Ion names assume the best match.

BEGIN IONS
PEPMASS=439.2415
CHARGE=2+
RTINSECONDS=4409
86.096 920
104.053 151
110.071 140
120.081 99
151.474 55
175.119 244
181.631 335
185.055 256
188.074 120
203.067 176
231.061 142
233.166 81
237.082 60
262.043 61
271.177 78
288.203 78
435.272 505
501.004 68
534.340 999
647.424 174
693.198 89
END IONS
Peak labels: y4+ 534.340; Imm-L/I 86.096; y3+ 435.272; y1+ 175.119; a2+ 203.067; y5+ 647.424; b2+ 231.061; Imm-F 120.081; y2-NH3+ 271.177; y2+ 288.203
Interpretation: DDIVFLR (0.99)
Mass error: -2.4 ppm
Cleavages seen: 5 of 6
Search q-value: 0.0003
Residues the ladder does not order: none

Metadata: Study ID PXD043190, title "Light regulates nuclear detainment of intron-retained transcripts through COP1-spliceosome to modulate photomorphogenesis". The sample material stems from Arabidopsis thaliana. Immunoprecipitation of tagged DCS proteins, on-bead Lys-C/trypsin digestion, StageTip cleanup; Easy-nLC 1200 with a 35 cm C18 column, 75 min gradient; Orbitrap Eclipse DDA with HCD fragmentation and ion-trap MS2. The sample: genotype: DCS2 overexpression (YFP tag); treatment: immunoprecipitation bait DCS2 (YFP tag). The protein sample was treated with trypsin for digestion. MS2 fragmentation method: HCD.